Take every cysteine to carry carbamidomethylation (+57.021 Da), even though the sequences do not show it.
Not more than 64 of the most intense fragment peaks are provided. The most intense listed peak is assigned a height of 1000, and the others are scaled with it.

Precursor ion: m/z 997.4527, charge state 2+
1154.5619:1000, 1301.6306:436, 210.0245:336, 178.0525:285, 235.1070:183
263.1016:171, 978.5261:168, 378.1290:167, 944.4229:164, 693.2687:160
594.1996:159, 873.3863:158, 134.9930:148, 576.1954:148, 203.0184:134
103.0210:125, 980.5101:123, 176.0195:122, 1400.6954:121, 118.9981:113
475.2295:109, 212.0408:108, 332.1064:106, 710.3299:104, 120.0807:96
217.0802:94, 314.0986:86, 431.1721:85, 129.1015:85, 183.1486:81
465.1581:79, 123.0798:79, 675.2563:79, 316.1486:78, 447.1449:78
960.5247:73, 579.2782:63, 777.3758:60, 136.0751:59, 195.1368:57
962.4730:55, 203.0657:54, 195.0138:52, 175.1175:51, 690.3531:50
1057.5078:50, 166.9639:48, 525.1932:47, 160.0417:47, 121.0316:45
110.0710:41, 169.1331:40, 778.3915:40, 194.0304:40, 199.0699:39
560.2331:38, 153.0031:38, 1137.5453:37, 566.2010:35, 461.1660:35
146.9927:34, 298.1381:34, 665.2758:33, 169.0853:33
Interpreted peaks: imm. F (120.0807), imm. Y (136.0751), y1 (175.1175), SE-H2O internal (199.0699), DS internal (203.0657), SE internal (217.0802), a2 (235.1070), b2 (263.1016), SEV-H2O internal (298.1381), DSE-H2O internal (314.0986), SEV internal (316.1486), DSE internal (332.1064), b3 (378.1290), DSEV internal (431.1721), b4-H2O (447.1449), b4 (465.1581), y3-NH3 (475.2295), b5-H2O (576.1954), y4 (579.2782), b5 (594.1996), a6 (665.2758), b6-H2O (675.2563), b6 (693.2687), y5 (710.3299), y6 (873.3863), y7 (944.4229), y8 (1057.5078), y9-NH3 (1137.5453), y9 (1154.5619), y10 (1301.6306), y11 (1400.6954)
Proposed peptide: DFDSEVFPIAYMSW[+31.9898]VR (85%)
Modifications: dioxidation on W14
Theoretical neutral mass: 1992.8928 Da
Precursor error: -1.0 ppm
Share of listed intensity explained: 60%
Bonds covered: 12 of 15
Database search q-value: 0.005
Taxon: Mus musculus
Residues whose order the peaks leave open: D1-F2, S13-V15

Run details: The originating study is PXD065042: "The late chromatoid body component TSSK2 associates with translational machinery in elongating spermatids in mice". Material from Mus musculus was analysed. The study asks what the late chromatoid body does in elongating mouse spermatids, by identifying proteins that interact with its marker kinase TSSK2. TSSK2 complexes were immunoprecipitated from adult mouse testis lysate in two replicates and compared with a control mouse IgG immunoprecipitation by LC-MS/MS. Sample conditions: strain: C57BL/6; material: testis lysate; treatment: anti-TSSK2 immunoprecipitation; extract: co-immunoprecipitation on Protein G beads. Proteins were digested with trypsin. These are HCD spectra acquired on Q Exactive HF.